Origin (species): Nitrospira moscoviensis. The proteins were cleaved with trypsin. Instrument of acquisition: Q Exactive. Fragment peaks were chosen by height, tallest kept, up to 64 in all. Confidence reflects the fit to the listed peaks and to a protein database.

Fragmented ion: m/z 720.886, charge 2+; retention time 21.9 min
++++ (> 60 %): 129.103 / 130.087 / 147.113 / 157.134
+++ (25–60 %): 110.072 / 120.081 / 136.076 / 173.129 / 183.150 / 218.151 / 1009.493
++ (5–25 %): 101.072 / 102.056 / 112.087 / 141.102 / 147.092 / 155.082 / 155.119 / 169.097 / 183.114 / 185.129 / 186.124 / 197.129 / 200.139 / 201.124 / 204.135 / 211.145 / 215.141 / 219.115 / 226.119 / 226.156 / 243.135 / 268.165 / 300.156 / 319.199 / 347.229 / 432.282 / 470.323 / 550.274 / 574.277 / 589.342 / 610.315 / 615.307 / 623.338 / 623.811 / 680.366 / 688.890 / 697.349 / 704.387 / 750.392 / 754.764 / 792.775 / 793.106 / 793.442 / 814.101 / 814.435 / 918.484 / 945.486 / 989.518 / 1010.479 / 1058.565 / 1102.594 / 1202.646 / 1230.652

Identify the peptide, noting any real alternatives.
M[+15.9949]VRFFPTNLTAK
Estimated probability: 0.99

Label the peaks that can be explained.
112.09 is R-NH3 immonium, 120.08 is F immonium, 129.10 is y1-H2O, 130.09 is y1-NH3, 147.11 is y1, 183.11 is b2-CH4SO, 200.14 is y2-H2O, 201.12 is y2-NH3, 218.15 is y2, 219.12 is a2, 319.20 is y3, 432.28 is y4, 688.89 is p-CH4SO^2, 697.35 is b5, 1009.49 is b8

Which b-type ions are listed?
b5 and b8.